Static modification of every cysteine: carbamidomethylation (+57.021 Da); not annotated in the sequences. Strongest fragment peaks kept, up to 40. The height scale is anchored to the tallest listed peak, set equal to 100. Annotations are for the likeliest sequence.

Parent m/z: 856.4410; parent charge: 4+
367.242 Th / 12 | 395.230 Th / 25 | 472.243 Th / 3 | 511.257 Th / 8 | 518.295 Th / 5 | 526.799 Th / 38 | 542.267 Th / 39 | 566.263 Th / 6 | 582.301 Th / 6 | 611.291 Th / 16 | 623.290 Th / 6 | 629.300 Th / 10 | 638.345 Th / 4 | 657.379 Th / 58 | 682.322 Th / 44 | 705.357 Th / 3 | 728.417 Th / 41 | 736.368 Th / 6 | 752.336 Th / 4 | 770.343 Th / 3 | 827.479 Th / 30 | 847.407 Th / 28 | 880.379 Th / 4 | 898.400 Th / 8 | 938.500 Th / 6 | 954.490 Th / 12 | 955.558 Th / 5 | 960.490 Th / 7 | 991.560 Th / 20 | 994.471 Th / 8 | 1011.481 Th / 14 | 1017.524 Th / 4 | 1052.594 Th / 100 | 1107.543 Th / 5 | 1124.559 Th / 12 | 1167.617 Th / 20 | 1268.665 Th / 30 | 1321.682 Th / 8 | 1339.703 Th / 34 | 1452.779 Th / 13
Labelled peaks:
- 657.379: y5
- 728.417: y6 +A
- 827.479: y7 +V
- 1052.594: y9 +PQ
- 526.799: y9^2
- 1167.617: y10 +D
- 1268.665: y11 +T
- 1339.703: y12 +A
- 1452.779: y13 +L
- 395.230: b4
- 542.267: b5 +M[Oxidation]
- 629.300: b6 +S
- 847.407: b8 +AF
- 960.490: b9 +L
- 1017.524: b10 +G
- 938.500: y8-NH3
- 1321.682: y12-H2O
- 611.291: b6-H2O
- 682.322: b7-H2O
- 472.243: internal TEQL
Candidate sequences:
1) [Gln->pyro-Glu]-QLAVM[Oxidation]SAFLGPDQAATEQLLATDPQVAPWVQK, probability 90%
Modifications: cyclisation to pyroglutamate on the N-terminus and oxidation on M5
Matched intensity: 78%
Backbone bonds with an ion: 14 of 31
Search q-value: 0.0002
Neutral mass: 3421.735 Da

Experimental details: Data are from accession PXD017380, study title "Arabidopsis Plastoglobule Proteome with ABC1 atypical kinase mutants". Taxonomy: Arabidopsis thaliana. Recorded for this sample: strain: Col-0; time: 2.5 weeks growth; medium: soil, 16 hour photoperiod. Digestion enzyme: trypsin. Data acquired on Q Exactive.